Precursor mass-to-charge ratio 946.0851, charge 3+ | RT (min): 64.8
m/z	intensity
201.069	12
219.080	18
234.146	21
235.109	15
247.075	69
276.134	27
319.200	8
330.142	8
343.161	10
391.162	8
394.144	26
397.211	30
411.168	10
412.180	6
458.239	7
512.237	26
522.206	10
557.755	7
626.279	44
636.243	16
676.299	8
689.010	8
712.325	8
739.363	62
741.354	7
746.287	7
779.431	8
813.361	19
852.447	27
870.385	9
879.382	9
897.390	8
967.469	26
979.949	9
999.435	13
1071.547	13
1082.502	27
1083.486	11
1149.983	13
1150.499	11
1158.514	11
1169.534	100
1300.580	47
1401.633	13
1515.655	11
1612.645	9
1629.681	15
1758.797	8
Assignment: MDFQNNESLKNNTMSDDILNDYSK
Estimated probability: 99%
Modifications: none; Theoretical neutral mass: 2835.2327 Da; Error: +0.3 ppm; Explained intensity: 71%; Bond coverage: 16 of 23; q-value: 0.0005; Protein match: Erythrocyte membrane-associated antigen (PF3D7_0703500, Q8IC35); Location: 1728-1751; Taxon: Plasmodium falciparum; Neutral mass: 2835.233 Da; Order not fixed by the main ion series: M1-D2, N6-N11, S23-K24
Assigned peaks:
219.080  a2
234.146  y2
247.075  b2
276.134  internal FQ
330.142  internal NNT
343.161  internal LND
391.162  internal DFQ
394.144  b3
397.211  y3
458.239  internal KNNT
512.237  y4
522.206  b4
626.279  y5
636.243  b5
739.363  y6
852.447  y7
967.469  y8
1082.502  y9
1169.534  y10
1300.580  y11
1401.633  y12
1515.655  y13

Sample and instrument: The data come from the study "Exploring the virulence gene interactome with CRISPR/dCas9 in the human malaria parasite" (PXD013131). Organism of origin: Plasmodium falciparum 3D7. Conditions of this sample: strain: 3D7. Protease: trypsin. Which instrument and fragmentation? Q Exactive HF-X and HCD.